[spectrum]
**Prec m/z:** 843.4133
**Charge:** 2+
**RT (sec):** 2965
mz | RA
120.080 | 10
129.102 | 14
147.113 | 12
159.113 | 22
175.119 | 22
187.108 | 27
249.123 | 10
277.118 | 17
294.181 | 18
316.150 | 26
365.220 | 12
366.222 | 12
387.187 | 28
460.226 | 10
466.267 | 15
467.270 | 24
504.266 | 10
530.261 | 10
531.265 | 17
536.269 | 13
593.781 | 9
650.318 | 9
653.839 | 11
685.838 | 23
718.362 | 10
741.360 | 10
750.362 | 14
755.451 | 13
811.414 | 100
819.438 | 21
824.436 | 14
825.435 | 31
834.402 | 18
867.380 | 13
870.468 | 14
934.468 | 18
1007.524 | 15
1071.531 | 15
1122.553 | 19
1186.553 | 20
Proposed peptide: SVEALDHDGVVEM[Oxidation]IR
Est. probability: 0.99
PTMs: oxidation on M13
Monoisotopic mass: 1684.8090 Da
Error: +1.8 ppm
Share of listed intensity explained: 67%
Bond coverage: 9 of 14
Protein: Na(+)/H(+) exchange regulatory cofactor NHE-RF3 (Pdzk1, Q9JIL4)
Residues whose order the peaks leave open: S1-V2, G9-V11, E12-I14
Peak annotations: {"precursor-CH4SO^2+": 811.414, "b4": 387.187, "b2": 187.108, "b3": 316.150, "y12^2+": 685.838, "a2": 159.113, "y1": 175.119, "y7": 819.438, "y10": 1186.553, "b11": 1122.553, "y8": 934.468, "precursor-H2O^2+": 834.402, "y9-CH4SO": 1007.524, "y9": 1071.531, "y8-CH4SO": 870.468, "y13^2+": 750.362, "y9^2+": 536.269, "b8": 867.380, "y12-CH4SO^2+": 653.839, "y13-CH4SO^2+": 718.362, "y13-H2O^2+": 741.360, "y9-CH4SO^2+": 504.266, "y10^2+": 593.781, "y11^2+": 650.318}

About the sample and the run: Species: Mus musculus. Sample details: strain: C57BL/6; material: jejunum enterocytes. Enzyme used for proteolysis: trypsin. The data were collected using HCD fragmentation.